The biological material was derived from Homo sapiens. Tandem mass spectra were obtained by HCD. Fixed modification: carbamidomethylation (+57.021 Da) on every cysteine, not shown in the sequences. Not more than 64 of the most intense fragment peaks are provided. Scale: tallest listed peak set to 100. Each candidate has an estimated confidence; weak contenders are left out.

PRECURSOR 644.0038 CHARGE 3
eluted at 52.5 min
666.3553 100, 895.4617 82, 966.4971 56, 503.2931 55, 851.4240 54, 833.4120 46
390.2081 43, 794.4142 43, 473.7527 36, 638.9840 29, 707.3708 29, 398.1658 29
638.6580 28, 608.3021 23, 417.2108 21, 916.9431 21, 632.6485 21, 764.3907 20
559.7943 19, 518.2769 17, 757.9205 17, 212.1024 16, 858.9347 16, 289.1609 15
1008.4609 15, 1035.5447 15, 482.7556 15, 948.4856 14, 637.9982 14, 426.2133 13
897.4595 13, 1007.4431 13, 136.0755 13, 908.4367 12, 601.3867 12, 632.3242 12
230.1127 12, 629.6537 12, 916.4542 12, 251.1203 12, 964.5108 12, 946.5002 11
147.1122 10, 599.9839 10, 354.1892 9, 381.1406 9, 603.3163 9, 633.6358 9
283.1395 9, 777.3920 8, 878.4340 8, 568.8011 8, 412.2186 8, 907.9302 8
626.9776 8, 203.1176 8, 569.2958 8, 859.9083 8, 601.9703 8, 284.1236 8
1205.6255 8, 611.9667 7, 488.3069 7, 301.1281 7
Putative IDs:
1) NPADPLVGSIATQYLTNR: 65%
2) PNADPLVGSIATQYLTNR: 35%
The peaks leave doubt about the order of one residue pair.
Identified fragments (best match):
imm. Y 136.0755
b2+ 212.1024
internal-TQ 230.1127
b3+ 283.1395
internal-PAD 284.1236
y2+ 289.1609
b4-NH3+ 381.1406
y3+ 390.2081
b4+ 398.1658
y4+ 503.2931
y11-H2O++ 603.3163
b6+ 608.3021
prec-H2O+++ 637.9982
y5+ 666.3553
b7+ 707.3708
y14-H2O++ 757.9205
b8+ 764.3907
y6-NH3+ 777.3920
y6+ 794.4142
b9-H2O+ 833.4120
b9+ 851.4240
y7-NH3+ 878.4340
y7+ 895.4617
b10-H2O+ 946.5002
y8-H2O+ 948.4856
b10+ 964.5108
y8+ 966.4971
b11+ 1035.5447
y11-H2O+ 1205.6255